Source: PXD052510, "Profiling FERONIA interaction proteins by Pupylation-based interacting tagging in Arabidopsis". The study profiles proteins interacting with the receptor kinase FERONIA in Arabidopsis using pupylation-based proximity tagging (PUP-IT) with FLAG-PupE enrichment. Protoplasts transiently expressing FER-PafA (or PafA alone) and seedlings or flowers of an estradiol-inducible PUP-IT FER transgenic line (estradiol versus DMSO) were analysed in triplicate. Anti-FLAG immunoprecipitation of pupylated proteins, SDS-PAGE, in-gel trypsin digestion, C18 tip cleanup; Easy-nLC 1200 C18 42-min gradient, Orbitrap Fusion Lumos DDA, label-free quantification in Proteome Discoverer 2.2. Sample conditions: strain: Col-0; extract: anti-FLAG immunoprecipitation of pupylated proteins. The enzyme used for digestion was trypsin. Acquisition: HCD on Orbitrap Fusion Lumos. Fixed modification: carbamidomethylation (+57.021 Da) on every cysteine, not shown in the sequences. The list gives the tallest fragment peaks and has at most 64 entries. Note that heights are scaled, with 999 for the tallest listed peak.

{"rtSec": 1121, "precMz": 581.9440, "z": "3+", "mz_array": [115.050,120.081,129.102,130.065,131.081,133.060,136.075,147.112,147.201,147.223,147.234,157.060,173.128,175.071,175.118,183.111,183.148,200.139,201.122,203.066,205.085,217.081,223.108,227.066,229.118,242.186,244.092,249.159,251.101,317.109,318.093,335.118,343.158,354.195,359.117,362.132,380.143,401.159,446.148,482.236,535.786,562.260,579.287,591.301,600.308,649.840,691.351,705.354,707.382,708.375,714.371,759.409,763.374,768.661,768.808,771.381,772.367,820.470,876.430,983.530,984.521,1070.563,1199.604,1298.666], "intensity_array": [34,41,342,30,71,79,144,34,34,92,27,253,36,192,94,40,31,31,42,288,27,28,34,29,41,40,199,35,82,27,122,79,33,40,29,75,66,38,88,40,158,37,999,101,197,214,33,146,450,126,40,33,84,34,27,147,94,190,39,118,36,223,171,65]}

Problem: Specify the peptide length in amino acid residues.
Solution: 15 residues.

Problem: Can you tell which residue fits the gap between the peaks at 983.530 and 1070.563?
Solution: That is a gap of 87.033, so it matches serine (S) (residue mass 87.032).

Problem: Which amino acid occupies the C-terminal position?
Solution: R (arginine).

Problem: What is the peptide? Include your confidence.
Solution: SDDQVESYIKPSYGR, very high

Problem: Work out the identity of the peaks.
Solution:
136.08  immonium Y
175.07  a2
175.12  y1
201.12  internal VE-CO
203.07  b2
217.08  internal ES
223.11  internal SY-CO
229.12  internal VE
242.19  internal IK
244.09  internal DQ
251.10  internal SY
318.09  b3
343.16  internal DQV
354.20  y6^2
359.12  internal DDQ
362.13  internal ESY-H2O
380.14  internal ESY
446.15  b4
482.24  y4
535.79  y9^2
562.26  y5-NH3
579.29  y5
591.30  y10-H2O^2
600.31  y10^2
649.84  y11^2
705.35  y12-NH3^2
707.38  y6
771.38  y13^2
820.47  y7
983.53  y8
1070.56  y9
1199.60  y10
1298.67  y11

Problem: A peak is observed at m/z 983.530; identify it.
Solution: m/z 983.530: y8, the last 8 residues (YIKPSYGR), charge 1+.